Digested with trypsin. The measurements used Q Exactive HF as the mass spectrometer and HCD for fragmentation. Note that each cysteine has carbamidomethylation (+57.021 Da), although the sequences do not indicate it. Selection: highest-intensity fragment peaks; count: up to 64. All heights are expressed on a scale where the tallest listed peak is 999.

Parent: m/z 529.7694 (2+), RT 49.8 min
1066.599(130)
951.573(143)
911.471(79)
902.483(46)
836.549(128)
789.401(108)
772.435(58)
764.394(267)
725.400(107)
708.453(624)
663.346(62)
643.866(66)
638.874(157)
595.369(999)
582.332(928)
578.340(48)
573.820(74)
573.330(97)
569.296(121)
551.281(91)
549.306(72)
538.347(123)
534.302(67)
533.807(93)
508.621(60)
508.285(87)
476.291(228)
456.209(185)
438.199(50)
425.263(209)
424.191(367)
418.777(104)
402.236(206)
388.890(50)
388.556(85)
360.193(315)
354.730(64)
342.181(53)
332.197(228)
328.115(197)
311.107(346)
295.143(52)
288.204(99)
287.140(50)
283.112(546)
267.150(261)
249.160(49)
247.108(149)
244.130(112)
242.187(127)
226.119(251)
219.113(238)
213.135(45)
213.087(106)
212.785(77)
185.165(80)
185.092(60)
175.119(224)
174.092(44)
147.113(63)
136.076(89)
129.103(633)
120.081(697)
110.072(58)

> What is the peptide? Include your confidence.
FFTNFPSAK
P(correct): 99%

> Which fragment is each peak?
y1	147.113
y4	402.236
y5	549.306
y6	663.346
y7	764.394
y8	911.471
b2	295.143
y1-H2O	129.103
a2	267.150
imm(F)	120.081
Probably co-isolated: M(+15.99)YLPDDKLGLHLR [z=3] - y1 175.119, y2 288.204, b2 311.107, b3 424.191, y3 425.263, y4 538.347, y5 595.369, y6 708.453, y7 836.549, y8 951.573, y9 1066.599